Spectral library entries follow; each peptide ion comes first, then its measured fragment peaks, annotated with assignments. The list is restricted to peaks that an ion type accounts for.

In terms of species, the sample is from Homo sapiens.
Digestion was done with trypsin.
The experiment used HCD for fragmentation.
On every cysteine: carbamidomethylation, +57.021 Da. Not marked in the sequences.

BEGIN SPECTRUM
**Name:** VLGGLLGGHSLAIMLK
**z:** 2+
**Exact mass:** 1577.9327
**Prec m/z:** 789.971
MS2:
110.072 [41] (imm H) / 129.103 [80] (y1-H2O) / 130.087 [45] (y1-NH3) / 147.113 [77] (y1) / 185.165 [89] (a2)
213.160 [44] (b2) / 228.135 [73] (internal-LGG) / 260.197 [43] (y2) / 327.203 [50] (b4) / 341.220 [41] (internal-LGGL)
391.240 [30] (y3) / 412.291 [38] (a5) / 440.290 [29] (b5) / 570.337 [18] (y11(2+)) / 683.896 [26] (y14(2+))
740.451 [17] (y15(2+)) / 775.482 [21] (y7) / 969.564 [22] (y9) / 1026.578 [100] (y10) / 1075.637 [40] (b12)
1139.666 [56] (y11) / 1188.723 [31] (b13) / 1319.750 [16] (b14) / 1366.797 [37] (y14)
END SPECTRUM
Chance of being right: 99%

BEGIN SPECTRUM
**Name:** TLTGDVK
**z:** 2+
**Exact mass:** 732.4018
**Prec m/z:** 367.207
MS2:
129.102 [16] (y1-H2O) / 130.086 [7] (y1-NH3) / 147.113 [15] (y1) / 159.077 [3] (internal-TG) / 187.144 [100] (a2)
215.139 [12] (b2) / 228.170 [7] (y2-H2O) / 229.154 [1] (y2-NH3) / 246.181 [39] (y2) / 274.103 [27] (internal-TGD)
308.172 [8] (y6-NH3(2+)) / 361.209 [1] (y3) / 373.172 [3] (internal-TGDV) / 418.230 [5] (y4) / 470.224 [4] (b5-H2O)
501.264 [1] (y5-H2O) / 519.276 [46] (y5) / 614.348 [3] (y6-H2O) / 632.359 [1] (y6)
END SPECTRUM
Chance of being right: 99%

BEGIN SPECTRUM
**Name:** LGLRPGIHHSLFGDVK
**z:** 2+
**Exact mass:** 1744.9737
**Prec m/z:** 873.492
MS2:
70.066 [23] (imm P) / 72.081 [19] (imm V) / 84.081 [13] (imm K-NH3) / 86.097 [50] (imm L/I) / 110.072 [37] (imm H)
120.081 [13] (imm F) / 129.102 [27] (y1-H2O) / 130.086 [7] (y1-NH3) / 147.113 [25] (y1) / 173.129 [7] (internal-SL-CO)
183.113 [9] (internal-SL-H2O) / 201.124 [16] (internal-SL) / 246.181 [44] (y2) / 251.150 [13] (internal-IH) / 418.229 [22] (y4)
440.299 [23] (b4) / 491.293 [4] (b9(2+)) / 525.802 [8] (b10-H2O(2+)) / 534.807 [19] (b10(2+)) / 565.298 [13] (y5)
582.345 [11] (b11-H2O(2+)) / 591.353 [10] (b11(2+)) / 664.880 [13] (b12(2+)) / 678.375 [7] (y6) / 693.390 [8] (b13(2+))
707.453 [11] (b7) / 741.907 [12] (b14-H2O(2+)) / 742.398 [4] (b14-NH3(2+)) / 742.899 [7] (b14-NH3(2+) M+1) / 750.907 [100] (b14(2+))
765.417 [13] (y7) / 800.442 [23] (b15(2+)) / 844.518 [17] (b8) / 864.488 [15] (precursor-H2O(2+)) / 981.567 [7] (b9)
END SPECTRUM
Chance of being right: 99%